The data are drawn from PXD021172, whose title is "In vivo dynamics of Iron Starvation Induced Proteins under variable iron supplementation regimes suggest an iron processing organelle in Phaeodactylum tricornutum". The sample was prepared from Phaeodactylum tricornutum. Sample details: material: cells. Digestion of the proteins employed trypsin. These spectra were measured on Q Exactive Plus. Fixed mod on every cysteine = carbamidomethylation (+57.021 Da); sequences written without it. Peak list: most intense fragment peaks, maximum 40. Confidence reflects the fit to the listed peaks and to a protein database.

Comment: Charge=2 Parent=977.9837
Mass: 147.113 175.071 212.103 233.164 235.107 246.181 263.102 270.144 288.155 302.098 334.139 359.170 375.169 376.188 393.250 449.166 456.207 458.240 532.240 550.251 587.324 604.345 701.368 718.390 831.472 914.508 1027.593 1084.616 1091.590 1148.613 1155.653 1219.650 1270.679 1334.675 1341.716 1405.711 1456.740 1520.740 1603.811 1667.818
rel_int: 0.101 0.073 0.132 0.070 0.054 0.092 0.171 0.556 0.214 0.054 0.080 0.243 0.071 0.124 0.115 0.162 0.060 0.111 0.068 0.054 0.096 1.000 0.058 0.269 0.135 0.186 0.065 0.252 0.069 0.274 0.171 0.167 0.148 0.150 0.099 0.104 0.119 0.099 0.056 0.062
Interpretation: SSIFDADAGIM[Oxidation]LNPNFVK
Chance of being right: 0.99
Modified residues: oxidation on M11 | Chemical formula: C87H135N21O28S | Theoretical neutral mass: 1953.9506 Da | Precursor mass error: +1.1 ppm | Explained intensity: 98% | Protein match: Glyceraldehyde-3-phosphate dehydrogenase (GapC1, Q9M7R4) | Precursor neutral mass: 1953.953 Da
Annotated peaks: y1 = 147.113, y2 = 246.181, y3 = 393.250, y5 = 604.345, y6 = 718.390, y7 = 831.472, y9 = 1091.590, y10 = 1148.613, y11 = 1219.650, y12 = 1334.675, y13 = 1405.711, y14 = 1520.740, y15 = 1667.818, b2 = 175.071, b3 = 288.155, b5 = 550.251, y5-NH3 = 587.324, y6-NH3 = 701.368, y8-CH4SO = 914.508, y9-CH4SO = 1027.593, y10-CH4SO = 1084.616, y11-CH4SO = 1155.653, y12-CH4SO = 1270.679, y13-CH4SO = 1341.716, y14-CH4SO = 1456.740, y15-CH4SO = 1603.811, b3-H2O = 270.144, b5-H2O = 532.240, int. NP = 212.103, int. FD-CO = 235.107, int. FD = 263.102, int. DAD = 302.098, int. FDA = 334.139, int. PNF = 359.170, int. M[Oxidation]LN = 375.169, int. IFD = 376.188, int. FDAD = 449.166, int. PNFV = 458.240